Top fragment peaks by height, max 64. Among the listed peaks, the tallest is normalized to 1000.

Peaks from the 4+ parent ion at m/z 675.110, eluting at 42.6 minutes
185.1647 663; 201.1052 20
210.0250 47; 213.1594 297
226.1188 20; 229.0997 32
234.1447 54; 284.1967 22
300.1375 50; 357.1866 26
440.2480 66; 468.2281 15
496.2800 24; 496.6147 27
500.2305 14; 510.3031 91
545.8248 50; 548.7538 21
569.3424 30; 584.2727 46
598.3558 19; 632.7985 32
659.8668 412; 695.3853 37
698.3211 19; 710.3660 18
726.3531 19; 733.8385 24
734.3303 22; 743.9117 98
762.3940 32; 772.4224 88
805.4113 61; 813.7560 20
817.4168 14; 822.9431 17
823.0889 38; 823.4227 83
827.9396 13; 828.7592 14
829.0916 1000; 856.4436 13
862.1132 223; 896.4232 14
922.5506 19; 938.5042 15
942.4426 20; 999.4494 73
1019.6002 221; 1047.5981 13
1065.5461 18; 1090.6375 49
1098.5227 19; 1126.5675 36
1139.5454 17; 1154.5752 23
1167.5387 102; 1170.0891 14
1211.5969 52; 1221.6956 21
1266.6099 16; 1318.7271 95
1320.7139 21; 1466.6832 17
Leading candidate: IVAERPGTNS[+27.9949]TGPAPMAPPRAPGPLSK - moderate, 75%; else IVAERPGTNST[+27.9949]GPAPMAPPRAPGPLSK - very weak, 10%
Localization is not certain.
Protein match: Transcription intermediary factor 1-beta (TRIM28, Q13263)
Fragment matches (best match):
234.1447 → y2
598.3558 → y6
922.5506 → y9
1019.6002 → y10
510.3031 → y10^2+
1090.6375 → y11
545.8248 → y11^2+
1318.7271 → y13
659.8668 → y13^2+
440.2480 → y13^3+
695.3853 → y14^2+
743.9117 → y15^2+
496.2800 → y15^3+
772.4224 → y16^2+
822.9431 → y17^2+
710.3660 → y22^3+
762.3940 → y23^3+
805.4113 → y24^3+
829.0916 → y25^3+
862.1132 → y26^3+
213.1594 → b2
284.1967 → b3
569.3424 → b5
938.5042 → b9
1154.5752 → b11
1211.5969 → b12
185.1647 → a2
201.1052 → int(PM-CO)
226.1188 → int(GPA)
229.0997 → int(PM)
300.1375 → int(APM)
357.1866 → int(AER)
468.2281 → int(PAPMA)
496.6147 → y15^3+ 13C

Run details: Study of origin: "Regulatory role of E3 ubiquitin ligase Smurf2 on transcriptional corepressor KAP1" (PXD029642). The sample is from Homo sapiens. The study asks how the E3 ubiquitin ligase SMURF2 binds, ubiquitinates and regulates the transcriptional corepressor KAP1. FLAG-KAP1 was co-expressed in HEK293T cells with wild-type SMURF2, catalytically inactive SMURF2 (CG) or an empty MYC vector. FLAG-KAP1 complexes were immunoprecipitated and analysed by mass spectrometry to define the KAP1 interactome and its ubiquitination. The peptides come from proteins digested with trypsin. The peptide ions were fragmented by HCD; the mass spectrometer was Q Exactive.